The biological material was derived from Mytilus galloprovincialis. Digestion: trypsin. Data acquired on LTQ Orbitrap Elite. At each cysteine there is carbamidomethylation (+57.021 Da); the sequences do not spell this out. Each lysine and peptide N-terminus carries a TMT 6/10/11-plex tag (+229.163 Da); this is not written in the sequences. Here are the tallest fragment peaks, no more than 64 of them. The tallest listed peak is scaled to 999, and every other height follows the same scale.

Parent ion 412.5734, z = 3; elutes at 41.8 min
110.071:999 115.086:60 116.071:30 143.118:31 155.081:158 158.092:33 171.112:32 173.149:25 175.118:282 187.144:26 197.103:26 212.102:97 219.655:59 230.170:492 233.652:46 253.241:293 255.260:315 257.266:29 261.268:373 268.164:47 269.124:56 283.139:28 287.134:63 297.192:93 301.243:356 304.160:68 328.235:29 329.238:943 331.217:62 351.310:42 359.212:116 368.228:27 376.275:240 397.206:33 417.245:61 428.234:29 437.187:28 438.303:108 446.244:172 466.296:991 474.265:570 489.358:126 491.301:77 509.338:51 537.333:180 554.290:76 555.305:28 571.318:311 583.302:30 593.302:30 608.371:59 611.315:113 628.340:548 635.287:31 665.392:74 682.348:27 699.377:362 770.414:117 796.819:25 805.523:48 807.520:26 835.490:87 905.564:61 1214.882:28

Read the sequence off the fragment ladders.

The precursor, m/z 412.5734 with charge state 3+, has neutral mass 1234.698 Da.

y ions read from the C-terminal end; the starting point is water plus a proton (19.018):
y1 175.118: +156.100 = R
y2 304.160: +129.042 = E
y3 417.245: +113.085 = L/I
y4 474.265: +57.020 = G
y5 571.318: +97.053 = P
y6 628.340: +57.022 = G
y7 699.377: +71.037 = A
y8 770.414: +71.037 = A
Remainder from the last y ion to MH+: 465.29 = a gap, perhaps H + V, after taking off the terminal +229.16

b fragments, read from the N-terminus, starting with one proton (1.007):
b1 329.238: +328.231 = V with the terminal +229.16
b2 466.296: +137.058 = H
b3 537.333: +71.037 = A
b4 608.371: +71.038 = A
b5 665.392: +57.021 = G

The matching sequence is VHAAGPGLER, which has a calculated mass of 1234.699 Da. The mass differences alone cannot distinguish L from I.

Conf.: confident
Assigned peaks:
175.12,y(1)
304.16,y(2)
417.25,y(3)
474.27,y(4)
571.32,y(5)
628.34,y(6)
699.38,y(7)
770.41,y(8)
329.24,b(1)
466.30,b(2)
233.65,b(2)^2+
537.33,b(3)
608.37,b(4)
665.39,b(5)
158.09,y(1)-NH3
287.13,y(2)-NH3
554.29,y(5)-NH3
611.32,y(6)-NH3
682.35,y(7)-NH3
301.24,a(1)
438.30,a(2)
509.34,a(3)
143.12,internal GL-CO
155.08,internal GP
171.11,internal GL
212.10,internal GPG
268.16,internal PGL
283.14,internal AGPG
397.21,internal PGLE
110.07,Imm-H
230.17,whole tag